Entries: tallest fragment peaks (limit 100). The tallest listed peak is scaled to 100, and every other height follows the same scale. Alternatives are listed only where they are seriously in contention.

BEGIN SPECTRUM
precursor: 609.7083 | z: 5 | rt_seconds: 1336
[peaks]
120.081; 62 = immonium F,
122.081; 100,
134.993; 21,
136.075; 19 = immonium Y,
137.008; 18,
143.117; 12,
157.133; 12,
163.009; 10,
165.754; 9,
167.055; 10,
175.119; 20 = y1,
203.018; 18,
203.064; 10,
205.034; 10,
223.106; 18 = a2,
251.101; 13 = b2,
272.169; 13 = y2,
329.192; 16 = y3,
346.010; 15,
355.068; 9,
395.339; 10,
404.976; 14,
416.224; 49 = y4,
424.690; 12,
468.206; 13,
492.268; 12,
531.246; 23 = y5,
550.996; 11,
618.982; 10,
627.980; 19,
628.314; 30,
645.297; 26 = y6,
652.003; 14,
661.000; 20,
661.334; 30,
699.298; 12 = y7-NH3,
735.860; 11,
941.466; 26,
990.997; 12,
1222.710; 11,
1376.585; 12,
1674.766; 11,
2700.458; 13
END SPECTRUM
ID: SYWKSLGISPFHEFAEVVFTANDSGPR with an M+3 precursor, probability 90%
PTMs: none
Formula: C141H201N35O41
Matched intensity: 33%
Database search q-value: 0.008
From protein: Transthyretin (TTR, O46375)
Position in protein: 97-123
Protein's organism: Bos taurus

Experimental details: The sample derives from Mus musculus. Transgenic mice expressing human transthyretin S52P were seeded with amyloid fibrils to model cardiac ATTR amyloidosis. Amyloid deposits in heart and tongue were microdissected and analysed by proteomics, and alpha2-antiplasmin knockout was tested for effect on amyloid deposition. Cleaved with trypsin. Recorded with HCD fragmentation (instrument: Q Exactive).